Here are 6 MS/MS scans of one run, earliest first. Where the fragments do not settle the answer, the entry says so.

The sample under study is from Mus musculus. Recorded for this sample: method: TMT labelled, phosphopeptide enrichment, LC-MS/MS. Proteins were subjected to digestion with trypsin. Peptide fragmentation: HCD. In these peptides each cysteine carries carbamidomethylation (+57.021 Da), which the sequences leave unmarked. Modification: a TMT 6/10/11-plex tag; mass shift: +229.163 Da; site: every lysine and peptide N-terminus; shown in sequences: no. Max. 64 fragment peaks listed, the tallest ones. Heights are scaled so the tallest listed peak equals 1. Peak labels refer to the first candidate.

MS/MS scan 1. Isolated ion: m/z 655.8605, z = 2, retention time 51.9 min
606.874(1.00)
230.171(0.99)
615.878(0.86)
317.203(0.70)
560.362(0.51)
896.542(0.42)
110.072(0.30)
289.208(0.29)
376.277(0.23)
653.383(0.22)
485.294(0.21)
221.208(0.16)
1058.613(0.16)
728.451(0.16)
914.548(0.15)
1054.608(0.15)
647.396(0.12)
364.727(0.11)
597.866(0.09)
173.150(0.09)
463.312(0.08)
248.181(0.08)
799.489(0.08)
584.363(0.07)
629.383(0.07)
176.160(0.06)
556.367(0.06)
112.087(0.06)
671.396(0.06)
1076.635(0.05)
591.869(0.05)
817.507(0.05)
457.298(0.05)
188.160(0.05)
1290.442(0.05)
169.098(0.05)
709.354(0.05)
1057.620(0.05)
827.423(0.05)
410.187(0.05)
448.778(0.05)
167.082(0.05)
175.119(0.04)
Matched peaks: {"y1 +K": 376.28, "y2 +S": 463.31, "y3 +P": 560.36, "b1 +S": 317.20, "b3 +PA": 485.29, "b4 +V": 584.36, "y4-H3PO4": 629.38, "y4-H2O": 709.35, "y5-H3PO4": 728.45, "y5-H3PO4++": 364.73, "y6-H3PO4": 799.49, "y7-H3PO4": 896.54, "y7-H3PO4++": 448.78, "b5-H3PO4": 653.38, "a1": 289.21, "a3": 457.30, "a4": 556.37, "precursor-H3PO4++": 606.87, "int(PA)": 169.10, "whole tag": 230.17}
Best candidate: SPAVS(+79.97)PSK (confidence 0.99)
Monoisotopic mass: 1309.7049 Da
Error: +1.2 ppm
Measured neutral mass: 1309.706 Da
Residues whose order the peaks leave open: P2-A3

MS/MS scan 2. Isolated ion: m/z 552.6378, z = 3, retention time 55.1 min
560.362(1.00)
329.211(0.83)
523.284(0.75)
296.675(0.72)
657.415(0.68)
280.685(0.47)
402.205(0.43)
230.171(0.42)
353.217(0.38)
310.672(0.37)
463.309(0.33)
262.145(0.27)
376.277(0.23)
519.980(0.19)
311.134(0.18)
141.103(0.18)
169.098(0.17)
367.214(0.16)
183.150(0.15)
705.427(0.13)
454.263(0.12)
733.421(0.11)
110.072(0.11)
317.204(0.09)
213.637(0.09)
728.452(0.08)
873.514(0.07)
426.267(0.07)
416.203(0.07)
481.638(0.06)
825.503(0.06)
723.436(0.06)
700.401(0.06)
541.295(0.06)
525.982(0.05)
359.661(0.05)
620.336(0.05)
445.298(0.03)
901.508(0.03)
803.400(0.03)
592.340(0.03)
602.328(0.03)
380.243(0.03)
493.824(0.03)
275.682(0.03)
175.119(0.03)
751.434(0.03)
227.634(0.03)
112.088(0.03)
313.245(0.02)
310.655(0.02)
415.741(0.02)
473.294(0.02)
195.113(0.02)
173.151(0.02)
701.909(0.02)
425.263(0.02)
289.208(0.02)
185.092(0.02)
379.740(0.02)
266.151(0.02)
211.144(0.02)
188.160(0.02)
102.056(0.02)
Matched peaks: {"y1 +K": 376.28, "y2 +S": 463.31, "y3 +P": 560.36, "y3++": 280.69, "y4 +P": 657.42, "y4++": 329.21, "y5 +A": 728.45, "y6 +P": 825.50, "b1 +S": 317.20, "b2 +H": 454.26, "b2++": 227.63, "b3++ +S(+79.97)": 311.13, "b4++ +P": 359.66, "b5++ +L": 416.20, "y2-H2O": 445.30, "b3-H3PO4": 523.28, "b3-H3PO4++": 262.15, "b4-H3PO4": 620.34, "b4-H3PO4++": 310.67, "b5-H3PO4": 733.42, "b5-H3PO4++": 367.21, "b6-H3PO4++": 415.74, "b7-H3PO4": 901.51, "a1": 289.21, "a2": 426.27, "precursor-H3PO4+++": 519.98, "int(PA-CO)": 141.10, "int(PA)": 169.10, "int(PL-CO)": 183.15, "int(PS)": 185.09, "int(PP)": 195.11, "int(PL)": 211.14, "int(PAP)": 266.15, "imm H": 110.07, "whole tag": 230.17}
Best candidate: SHS(+79.97)PLPAPPSK (confidence 0.99)
Monoisotopic mass: 1654.8850 Da
Error: +4.0 ppm
Measured neutral mass: 1654.892 Da
Residues whose order the peaks leave open: none

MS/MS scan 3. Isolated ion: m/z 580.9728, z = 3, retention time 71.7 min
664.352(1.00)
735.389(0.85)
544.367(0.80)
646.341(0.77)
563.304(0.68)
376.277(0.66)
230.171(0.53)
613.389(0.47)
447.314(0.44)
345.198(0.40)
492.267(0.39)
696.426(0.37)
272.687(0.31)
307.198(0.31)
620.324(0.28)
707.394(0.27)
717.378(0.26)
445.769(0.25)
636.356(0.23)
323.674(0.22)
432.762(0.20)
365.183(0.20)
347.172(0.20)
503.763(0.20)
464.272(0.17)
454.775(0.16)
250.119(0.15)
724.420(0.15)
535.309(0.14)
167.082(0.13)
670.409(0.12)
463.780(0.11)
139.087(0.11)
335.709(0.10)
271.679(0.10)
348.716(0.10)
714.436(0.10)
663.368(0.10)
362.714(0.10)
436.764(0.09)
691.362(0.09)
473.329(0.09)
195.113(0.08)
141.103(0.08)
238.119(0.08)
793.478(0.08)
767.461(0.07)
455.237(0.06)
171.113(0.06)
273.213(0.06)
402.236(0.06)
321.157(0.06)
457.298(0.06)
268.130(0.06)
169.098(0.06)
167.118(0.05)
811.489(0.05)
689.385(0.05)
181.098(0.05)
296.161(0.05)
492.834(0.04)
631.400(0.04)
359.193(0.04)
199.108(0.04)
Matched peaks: {"y1 +K": 376.28, "y2 +A": 447.31, "y3 +P": 544.37, "y3++": 272.69, "y6++ +PTS(+79.97)": 455.24, "y7++ +P": 503.76, "b1 +D": 345.20, "b2 +F": 492.27, "b3 +A": 563.30, "b4 +T": 664.35, "b5 +A": 735.39, "y4-H3PO4": 613.39, "y4-H3PO4++": 307.20, "y5-H3PO4": 714.44, "y6-H3PO4": 811.49, "y7-H3PO4++": 454.78, "b4-H2O": 646.34, "b5-H2O": 717.38, "a2": 464.27, "a3": 535.31, "a4": 636.36, "a5": 707.39, "int(AP-CO)": 141.10, "int(PP-CO)": 167.12, "int(AP)": 169.10, "int(PT-CO)": 171.11, "int(PT-H2O)": 181.10, "int(PP)": 195.11, "int(PT)": 199.11, "int(PPT)": 296.16, "whole tag": 230.17}
Best candidate: DFATAPPTS(+79.97)PAK (confidence 0.90); DFATAPPT(+79.97)SPAK (confidence 0.05)
Monoisotopic mass: 1739.8901 Da
Error: +3.7 ppm
Measured neutral mass: 1739.897 Da
Residues whose order the peaks leave open: P7-S9

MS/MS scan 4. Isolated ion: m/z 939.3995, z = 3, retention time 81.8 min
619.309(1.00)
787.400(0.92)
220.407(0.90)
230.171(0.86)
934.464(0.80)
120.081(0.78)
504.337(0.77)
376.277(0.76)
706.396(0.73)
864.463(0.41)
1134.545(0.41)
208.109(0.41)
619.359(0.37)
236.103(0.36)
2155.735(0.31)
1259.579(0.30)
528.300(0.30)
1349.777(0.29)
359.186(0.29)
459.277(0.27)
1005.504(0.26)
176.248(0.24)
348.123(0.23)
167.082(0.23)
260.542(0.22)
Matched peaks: {"y1 +K": 376.28, "y2 +Q": 504.34, "y3 +D": 619.36, "y4 +S": 706.40, "y6 +GT": 864.46, "b2 +TQ": 459.28, "b3 +C": 619.31, "b5 +PA": 787.40, "b6 +F": 934.46, "b7 +A": 1005.50, "b8 +E": 1134.55, "int(AEM(+15.99))": 348.12, "imm F": 120.08, "whole tag": 230.17}
Best candidate: TQCPAFAEM(+15.99)SCS(+79.97)PCGTSDQK (confidence 0.75); TQCPAFAEM(+15.99)S(+79.97)CSPCGTSDQK (confidence 0.25)
Measured neutral mass: 2815.177 Da

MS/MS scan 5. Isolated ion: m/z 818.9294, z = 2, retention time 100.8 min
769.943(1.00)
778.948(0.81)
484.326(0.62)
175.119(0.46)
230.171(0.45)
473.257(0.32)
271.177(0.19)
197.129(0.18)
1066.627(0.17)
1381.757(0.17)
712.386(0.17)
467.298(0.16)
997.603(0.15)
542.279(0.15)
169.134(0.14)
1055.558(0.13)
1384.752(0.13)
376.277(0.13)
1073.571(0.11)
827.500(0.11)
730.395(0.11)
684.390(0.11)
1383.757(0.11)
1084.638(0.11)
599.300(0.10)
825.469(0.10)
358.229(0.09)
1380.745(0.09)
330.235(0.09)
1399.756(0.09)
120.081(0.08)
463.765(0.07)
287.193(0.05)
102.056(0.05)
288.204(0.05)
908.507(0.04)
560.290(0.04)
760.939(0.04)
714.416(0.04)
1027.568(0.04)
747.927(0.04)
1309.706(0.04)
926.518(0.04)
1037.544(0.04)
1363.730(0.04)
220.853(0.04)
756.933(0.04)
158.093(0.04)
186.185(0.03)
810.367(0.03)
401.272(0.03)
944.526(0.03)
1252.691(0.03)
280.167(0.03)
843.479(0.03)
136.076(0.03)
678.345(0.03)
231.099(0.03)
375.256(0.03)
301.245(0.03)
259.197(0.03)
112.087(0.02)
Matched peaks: {"y1 +R": 175.12, "y2 +I": 288.20, "y4 +PV": 484.33, "y6 +TE": 714.42, "y7 +L": 827.50, "y9 +GL": 997.60, "b1 +G": 287.19, "b2 +A": 358.23, "b3 +D": 473.26, "b6 +S(+79.97)GL": 810.37, "y1-NH3": 158.09, "y2-NH3": 271.18, "y4-NH3": 467.30, "y10-H3PO4": 1066.63, "y12-H3PO4": 1252.69, "b4-H3PO4": 542.28, "b5-H3PO4": 599.30, "b6-H3PO4": 712.39, "b7-H3PO4": 825.47, "b8-H3PO4": 926.52, "b9-H3PO4": 1055.56, "a1": 259.20, "a2": 330.24, "precursor-H3PO4++": 769.94, "int(PV-CO)": 169.13, "int(PV)": 197.13, "int(TE)": 231.10, "imm E": 102.06, "imm R-NH3": 112.09, "whole tag": 230.17}
Best candidate: GADS(+79.97)GLLTEPVIR (confidence 0.99)
Monoisotopic mass: 1635.8436 Da
Error: +0.4 ppm
Measured neutral mass: 1635.844 Da
Residues whose order the peaks leave open: G5-L6, T8-E9, P10-V11

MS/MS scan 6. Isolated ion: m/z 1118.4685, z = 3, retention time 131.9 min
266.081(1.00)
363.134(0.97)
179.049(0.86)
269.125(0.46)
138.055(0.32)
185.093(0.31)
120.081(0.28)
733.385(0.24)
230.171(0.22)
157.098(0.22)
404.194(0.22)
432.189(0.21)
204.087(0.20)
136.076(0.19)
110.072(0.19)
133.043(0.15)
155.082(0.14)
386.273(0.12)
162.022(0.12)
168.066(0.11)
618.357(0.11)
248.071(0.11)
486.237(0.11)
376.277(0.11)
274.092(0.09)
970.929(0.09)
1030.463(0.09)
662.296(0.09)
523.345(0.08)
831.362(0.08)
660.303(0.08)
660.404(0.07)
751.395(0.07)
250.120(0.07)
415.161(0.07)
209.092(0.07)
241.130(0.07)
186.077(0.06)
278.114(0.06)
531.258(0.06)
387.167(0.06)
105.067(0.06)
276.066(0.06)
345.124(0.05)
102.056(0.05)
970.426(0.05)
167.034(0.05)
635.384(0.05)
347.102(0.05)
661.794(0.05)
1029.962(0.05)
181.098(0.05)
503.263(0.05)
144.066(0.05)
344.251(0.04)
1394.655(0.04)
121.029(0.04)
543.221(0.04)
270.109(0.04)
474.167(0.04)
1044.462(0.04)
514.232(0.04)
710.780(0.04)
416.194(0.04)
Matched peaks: {"y1 +C": 179.05, "y2 +S": 266.08, "y3 +P": 363.13, "b1 +R": 386.27, "b4 +YS(+79.97)D": 831.36, "b9++": 710.78, "y2-H2O": 248.07, "y3-H2O": 345.12, "y4-H2O": 474.17, "b3-H3PO4": 618.36, "b4-H3PO4": 733.39, "b9-H3PO4++": 661.79, "b16-H3PO4++": 970.43, "int(PG)": 155.08, "int(GV)": 157.10, "int(PS)": 185.09, "int(NY-CO)": 250.12, "int(PGN)": 269.13, "int(NY)": 278.11, "int(CEG)": 347.10, "int(FPGN)": 416.19, "int(PGNY)": 432.19, "int(PGNYV)": 531.26, "int(PGNYVE)": 660.30, "imm E": 102.06, "imm F": 120.08, "imm C(cam)": 133.04, "imm Y": 136.08, "whole tag": 230.17, "b16-H3PO4++ isotope": 970.93}
Best candidate: RYS(+79.97)DGWCEGVSSEGTGFFPGNYVEPSC (confidence 0.60); RYSDGWCEGVSSEGT(+79.97)GFFPGNYVEPSC (confidence 0.10); RYSDGWCEGVSS(+79.97)EGTGFFPGNYVEPSC (confidence 0.10); RYSDGWCEGVS(+79.97)SEGTGFFPGNYVEPSC (confidence 0.05)
Measured neutral mass: 3352.384 Da